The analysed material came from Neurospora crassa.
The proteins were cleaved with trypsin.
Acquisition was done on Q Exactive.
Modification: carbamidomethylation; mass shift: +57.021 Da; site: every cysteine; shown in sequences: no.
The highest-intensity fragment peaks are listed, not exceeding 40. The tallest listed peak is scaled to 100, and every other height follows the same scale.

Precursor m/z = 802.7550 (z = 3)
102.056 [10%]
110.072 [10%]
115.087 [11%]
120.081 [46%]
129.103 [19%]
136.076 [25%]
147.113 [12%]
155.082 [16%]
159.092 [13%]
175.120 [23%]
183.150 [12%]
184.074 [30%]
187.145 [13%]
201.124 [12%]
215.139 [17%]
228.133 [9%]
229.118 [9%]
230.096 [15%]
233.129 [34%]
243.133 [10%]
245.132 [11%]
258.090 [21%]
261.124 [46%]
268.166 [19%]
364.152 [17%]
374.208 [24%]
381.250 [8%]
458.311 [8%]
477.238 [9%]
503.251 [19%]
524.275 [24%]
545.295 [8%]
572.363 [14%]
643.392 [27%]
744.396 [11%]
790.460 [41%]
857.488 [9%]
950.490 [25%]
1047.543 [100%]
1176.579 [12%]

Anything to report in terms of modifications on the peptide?
No.

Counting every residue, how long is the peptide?
It has 21 residues.

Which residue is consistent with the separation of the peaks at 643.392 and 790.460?
The gap equals 147.068 and corresponds to phenylalanine (F), which has a residue mass of 147.068.

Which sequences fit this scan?
LTFDLPGIPYLEPCFANVALR (99%)

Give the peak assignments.
ion	m/z
y1	175.12
y4	458.31
y6	643.39
y7	790.46
y8	950.49
y9	1047.54
y9++	524.28
y10	1176.58
b2	215.14
b4	477.24
b7	744.40
b8	857.49
a2	187.15
int. PG	155.08
int. DL-CO	201.12
int. DL	229.12
int. PC-CO	230.10
int. PY-CO	233.13
int. LE	243.13
int. PC	258.09
int. PY	261.12
int. LPG	268.17
int. TFD	364.15
int. IPY	374.21
int. LPGI	381.25
int. PYLE	503.25
E immonium	102.06
F immonium	120.08
Y immonium	136.08

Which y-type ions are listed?
y1, y4, y6, y7, y8, y9 and y10.

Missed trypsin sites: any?
No missed sites.

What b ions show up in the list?
b2, b4, b7 and b8.